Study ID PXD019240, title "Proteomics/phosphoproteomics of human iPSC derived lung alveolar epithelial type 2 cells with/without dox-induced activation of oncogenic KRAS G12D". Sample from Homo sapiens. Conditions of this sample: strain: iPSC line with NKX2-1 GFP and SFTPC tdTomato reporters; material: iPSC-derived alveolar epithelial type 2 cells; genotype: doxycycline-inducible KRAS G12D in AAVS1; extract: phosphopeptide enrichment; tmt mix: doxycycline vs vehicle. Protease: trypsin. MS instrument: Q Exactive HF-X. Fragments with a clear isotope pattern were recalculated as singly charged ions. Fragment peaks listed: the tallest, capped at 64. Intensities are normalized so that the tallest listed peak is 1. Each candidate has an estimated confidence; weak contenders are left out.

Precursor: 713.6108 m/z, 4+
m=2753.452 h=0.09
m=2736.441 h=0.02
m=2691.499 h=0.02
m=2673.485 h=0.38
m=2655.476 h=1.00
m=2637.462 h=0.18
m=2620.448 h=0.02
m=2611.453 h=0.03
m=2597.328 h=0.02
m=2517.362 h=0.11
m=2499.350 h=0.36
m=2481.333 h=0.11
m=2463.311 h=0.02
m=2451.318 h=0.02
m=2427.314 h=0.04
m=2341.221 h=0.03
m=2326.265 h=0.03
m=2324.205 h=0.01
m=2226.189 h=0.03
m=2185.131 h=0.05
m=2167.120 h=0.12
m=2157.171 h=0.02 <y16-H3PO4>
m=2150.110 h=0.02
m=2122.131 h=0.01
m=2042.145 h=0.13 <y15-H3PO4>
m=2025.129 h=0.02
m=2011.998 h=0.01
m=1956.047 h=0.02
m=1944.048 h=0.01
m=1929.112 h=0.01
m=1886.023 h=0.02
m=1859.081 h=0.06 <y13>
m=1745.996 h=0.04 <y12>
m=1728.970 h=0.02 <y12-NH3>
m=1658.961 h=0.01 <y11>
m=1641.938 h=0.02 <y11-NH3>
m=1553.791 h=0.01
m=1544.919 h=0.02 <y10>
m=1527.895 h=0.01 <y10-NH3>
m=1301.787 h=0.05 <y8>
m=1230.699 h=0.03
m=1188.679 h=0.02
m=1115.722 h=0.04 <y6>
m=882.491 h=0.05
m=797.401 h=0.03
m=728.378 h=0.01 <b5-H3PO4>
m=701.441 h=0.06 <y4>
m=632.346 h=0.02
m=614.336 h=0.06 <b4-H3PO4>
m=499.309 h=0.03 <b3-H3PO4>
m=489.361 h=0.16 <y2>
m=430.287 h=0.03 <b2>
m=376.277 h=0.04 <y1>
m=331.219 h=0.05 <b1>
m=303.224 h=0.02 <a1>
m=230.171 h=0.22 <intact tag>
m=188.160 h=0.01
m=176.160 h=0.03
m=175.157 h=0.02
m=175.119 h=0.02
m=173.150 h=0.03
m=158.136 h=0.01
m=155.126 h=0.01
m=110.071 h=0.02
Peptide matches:
#1 (tmt)-TVS(ph)DNS(ph)LSNSRGEGK(tmt)PDLK(tmt) [95%]
Modified residues: a TMT 6/10/11-plex tag on the N-terminus, phosphorylation on S3, phosphorylation on S6, a TMT 6/10/11-plex tag on K15 and a TMT 6/10/11-plex tag on K19 | Elemental formula: C105[13C]12H200N29[15N]3O45P2 | Theoretical neutral mass: 2850.4134 Da | Cleavages seen: 11 of 18 | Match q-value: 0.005 | From protein: Formin-binding protein 1 (FNBP1, Q96RU3) | Position in protein: 294-312 | Residues whose order the peaks leave open: S3-S6, S10-R11, G12-E13, G14-K15, P16-D17